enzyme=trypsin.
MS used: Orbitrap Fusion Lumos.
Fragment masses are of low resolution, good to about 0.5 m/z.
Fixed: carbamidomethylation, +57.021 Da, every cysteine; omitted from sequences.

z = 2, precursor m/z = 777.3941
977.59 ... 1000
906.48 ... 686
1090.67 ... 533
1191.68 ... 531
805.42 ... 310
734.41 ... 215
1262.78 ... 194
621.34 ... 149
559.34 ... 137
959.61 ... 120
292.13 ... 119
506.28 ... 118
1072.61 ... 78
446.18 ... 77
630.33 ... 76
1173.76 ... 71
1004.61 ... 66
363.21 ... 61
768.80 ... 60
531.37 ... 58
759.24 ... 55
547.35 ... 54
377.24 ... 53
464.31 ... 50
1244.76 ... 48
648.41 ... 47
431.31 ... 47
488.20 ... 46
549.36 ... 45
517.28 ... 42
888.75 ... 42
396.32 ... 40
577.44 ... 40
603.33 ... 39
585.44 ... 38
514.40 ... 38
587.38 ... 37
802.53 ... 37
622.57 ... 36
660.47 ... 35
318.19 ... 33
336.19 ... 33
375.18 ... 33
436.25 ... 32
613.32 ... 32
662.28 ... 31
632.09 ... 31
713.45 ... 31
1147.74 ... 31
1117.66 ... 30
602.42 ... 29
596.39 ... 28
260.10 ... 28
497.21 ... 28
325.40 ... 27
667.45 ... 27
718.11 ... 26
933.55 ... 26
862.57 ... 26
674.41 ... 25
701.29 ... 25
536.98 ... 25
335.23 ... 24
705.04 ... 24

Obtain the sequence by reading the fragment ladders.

Precursor m/z = 777.3941, charge = 2+, neutral mass = 1552.774 Da.

y-ion series, C-terminus onward, starting at 19.018 (water plus a proton):
y ion 377.24: +358.22 = a stretch of undetermined residues
y ion 506.28: +129.04 = E
y ion 621.34: +115.06 = D
y ion 734.41: +113.07 = L/I
y ion 805.42: +71.01 = A
y ion 906.48: +101.06 = T
y ion 977.59: +71.11 = A
y ion 1090.67: +113.08 = L/I
y ion 1191.68: +101.01 = T
y ion 1262.78: +71.10 = A
The gap from the last y ion to the whole peptide (MH+) is 291.00, which corresponds to possibly C(+57.02) + M, or K/Q + Y (order not shown)

For the b series, read from the N-terminus and start from a proton (1.007):
b ion 292.13: +291.12 = possibly C(+57.02) + M, or K/Q + Y (order not shown)
b ion 363.21: +71.08 = A
b ion 464.31: +101.10 = T
b ion 577.44: +113.13 = L/I
b ion 648.41: +70.97 = A
b ion 933.55: +285.14 = possibly E + R, or V + W (order not shown)

Reading, N- to C-terminus: <291.12>ATLATALDE<358.22> (unresolved stretches are given as masses). Each L may be isoleucine.

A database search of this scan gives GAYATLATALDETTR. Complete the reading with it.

Gap 291.12 -> GAY (291.122)
Gap 358.22 -> TTR (358.196)
The whole peptide comes to 1552.773 Da, against 1552.774 measured.

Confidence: high
Ion assignments: b3 at 292.13 | a4 at 335.23 | b4 at 363.21 | y3 at 377.24 | a5 at 436.25 | b5-18 at 446.18 | b5 at 464.31 | y4-18 at 488.20 | y4 at 506.28 | a6 at 549.36 | b6-18 at 559.34 | b6 at 577.44 | y11^2 at 596.39 | y5-18 at 603.33 | y5 at 621.34 | b7-18 at 630.33 | b7 at 648.41 | y13^2 at 713.45 | y6 at 734.41 | b9-18 at 802.53 | y7 at 805.42 | y8 at 906.48 | b10 at 933.55 | y9-18 at 959.61 | y9 at 977.59 | y10-18 at 1072.61 | y10 at 1090.67 | y11 at 1191.68 | y12-18 at 1244.76 | y12 at 1262.78